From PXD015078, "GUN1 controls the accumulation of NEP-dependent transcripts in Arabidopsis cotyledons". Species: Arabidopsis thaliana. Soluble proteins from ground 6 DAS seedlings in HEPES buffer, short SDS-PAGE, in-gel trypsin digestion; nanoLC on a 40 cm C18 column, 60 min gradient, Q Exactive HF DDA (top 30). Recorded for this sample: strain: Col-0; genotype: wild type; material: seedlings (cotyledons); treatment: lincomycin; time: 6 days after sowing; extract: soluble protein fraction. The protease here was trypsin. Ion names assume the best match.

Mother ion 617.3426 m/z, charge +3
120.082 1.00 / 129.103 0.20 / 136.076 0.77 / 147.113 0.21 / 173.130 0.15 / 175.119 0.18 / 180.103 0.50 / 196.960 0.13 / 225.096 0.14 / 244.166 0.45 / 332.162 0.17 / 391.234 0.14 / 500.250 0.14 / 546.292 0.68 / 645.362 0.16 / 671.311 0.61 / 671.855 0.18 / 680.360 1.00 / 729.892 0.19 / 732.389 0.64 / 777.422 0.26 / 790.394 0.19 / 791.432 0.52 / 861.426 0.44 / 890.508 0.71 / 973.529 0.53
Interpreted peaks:
b9: 890.51
y5: 546.29
y7: 732.39
b8: 791.43
y8: 861.43
y1: 147.11
y1-H2O: 129.10
y6: 645.36
Sequence: ILGHEAIGVVESVGENVK - 90%
Modified residues: none
Molecular formula: C81H136N22O27
Calculated mass: 1848.9945 Da
Explained intensity: 35%
Cleavages seen: 7 of 17
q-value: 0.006
Order not fixed by the main ion series: I1-G8, G14-V17